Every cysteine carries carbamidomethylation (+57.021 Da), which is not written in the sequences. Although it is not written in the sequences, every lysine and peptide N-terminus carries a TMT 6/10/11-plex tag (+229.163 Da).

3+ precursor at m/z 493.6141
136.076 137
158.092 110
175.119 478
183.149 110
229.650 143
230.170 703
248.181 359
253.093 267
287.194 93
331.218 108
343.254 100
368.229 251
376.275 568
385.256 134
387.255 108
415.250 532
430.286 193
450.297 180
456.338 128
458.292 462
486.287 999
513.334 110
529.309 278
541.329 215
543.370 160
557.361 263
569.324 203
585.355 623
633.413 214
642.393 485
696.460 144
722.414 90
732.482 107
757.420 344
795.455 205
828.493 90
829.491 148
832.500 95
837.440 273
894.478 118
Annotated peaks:
y(1): 175.119
y(3): 385.256
y(5): 529.309
y(6): 642.393
y(7): 757.420
y(8): 894.478
b(1): 287.194
b(2): 415.250
b(3): 486.287
b(4): 585.355
b(5): 722.414
b(6): 837.440
y(1)-NH3: 158.092
y(3)-NH3: 368.229
a(2): 387.255
a(3): 458.292
a(4): 557.361
internal-HD: 253.093
intact tag: 230.170
Potential peptides: {"GQAVHDIGSPIR": 0.99}
Modifications: only the fixed ones
Elemental formula: C61[13C]4H108N19[15N]O19
Monoisotopic mass: 1477.8204 Da
Mass error: +0.0 ppm
Intensity explained: 64%
Bonds covered: 9 of 11
Measured neutral mass: 1477.820 Da
Residues whose order the peaks leave open: G8-S9, P10-I11

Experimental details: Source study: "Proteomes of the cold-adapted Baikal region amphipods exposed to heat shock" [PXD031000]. Conditions of this sample: organism: Eulimnogammarus cyaneus; material: whole body; mixed conditions: heat shock (24.6 °C, 24 h), control 6 °C before and after exposition, pooled reference. The peptides result from digestion with trypsin. These spectra were measured on Q Exactive. The software merged each recognised isotope cluster into one peak at charge 1.